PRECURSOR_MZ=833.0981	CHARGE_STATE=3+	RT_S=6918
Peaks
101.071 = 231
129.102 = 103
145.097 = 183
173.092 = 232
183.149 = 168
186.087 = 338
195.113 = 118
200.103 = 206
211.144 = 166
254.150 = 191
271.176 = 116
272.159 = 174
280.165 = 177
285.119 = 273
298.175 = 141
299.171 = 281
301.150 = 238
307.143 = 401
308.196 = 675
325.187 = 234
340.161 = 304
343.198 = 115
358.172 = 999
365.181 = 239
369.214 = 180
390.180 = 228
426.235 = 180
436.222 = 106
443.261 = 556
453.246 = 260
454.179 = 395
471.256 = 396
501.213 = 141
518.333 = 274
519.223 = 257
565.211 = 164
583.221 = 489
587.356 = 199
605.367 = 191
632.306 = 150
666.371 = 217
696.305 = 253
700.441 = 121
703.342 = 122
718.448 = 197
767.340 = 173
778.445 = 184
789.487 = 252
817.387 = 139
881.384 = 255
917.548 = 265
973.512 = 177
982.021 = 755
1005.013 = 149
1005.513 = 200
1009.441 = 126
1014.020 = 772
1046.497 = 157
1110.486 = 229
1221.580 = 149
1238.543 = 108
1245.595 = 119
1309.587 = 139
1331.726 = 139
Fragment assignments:
| m/z | ion |
|---|---|
| 358.17 | b4+ |
| 1014.02 | y18++ |
| 982.02 | y18-CH4SO++ |
| 308.20 | int. IPP |
| 443.26 | a5+ |
| 583.22 | y4+ |
| 307.14 | y2+ |
| 471.26 | b5+ |
| 454.18 | y3+ |
| 186.09 | int. QG |
| 340.16 | b4-H2O+ |
| 299.17 | int. QGI |
| 518.33 | int. PPLPL |
| 453.25 | b5-H2O+ |
| 519.22 | y4-CH4SO+ |
| 881.38 | y7+ |
| 696.31 | y5+ |
| 301.15 | b3+ |
| 173.09 | b2+ |
| 101.07 | immonium Q |
| 1110.49 | y9+ |
| 390.18 | y3-CH4SO+ |
| 200.10 | int. AQ |
| 1005.51 | y18-NH3++ |
| 605.37 | int. PPLPLS |
| 254.15 | int. SLA-H2O |
| 778.45 | b8+ |
| 145.10 | a2+ |
| 280.17 | int. PLS-H2O |
| 272.16 | int. SLA |
| 767.34 | y6+ |
| 183.15 | int. IP-CO |
| 211.14 | int. IP |
| 565.21 | y4-H2O+ |
| 1046.50 | y9-CH4SO+ |
| 632.31 | y5-CH4SO+ |
| 1005.01 | y18-H2O++ |
| 298.18 | int. PLS |
| 817.39 | y7-CH4SO+ |
| 1309.59 | y11+ |
| 1009.44 | y8+ |
| 703.34 | y6-CH4SO+ |
| 1245.60 | y11-CH4SO+ |
| 195.11 | int. PP |
| 1238.54 | y10+ |
| 129.10 | y1-H2O+ |
Assignment: TAQGIPPLPLSLAQTQNAIEM[Oxidation]C[Carbamidomethyl]K (confidence 99%)
Formula: C107H181N29O35S2
Theoretical neutral mass: 2496.2716 Da
Share of listed intensity explained: 79%
From protein: Aconitate hydratase B (acnB, A0AAI8QH17)
Position in protein: 20-42
Stretches of unproven order: T1-A2, P6-L8, P9-L12, C22-K23

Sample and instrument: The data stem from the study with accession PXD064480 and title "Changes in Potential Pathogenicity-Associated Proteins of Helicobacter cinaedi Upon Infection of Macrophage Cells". The sample is from Helicobacter cinaedi CCUG 18818 = ATCC BAA-847. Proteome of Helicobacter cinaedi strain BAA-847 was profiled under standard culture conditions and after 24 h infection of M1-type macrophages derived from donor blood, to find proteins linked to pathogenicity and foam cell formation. The sample: strain: ATCC BAA-847. Proteolysis was carried out with trypsin. Run on Q Exactive HF.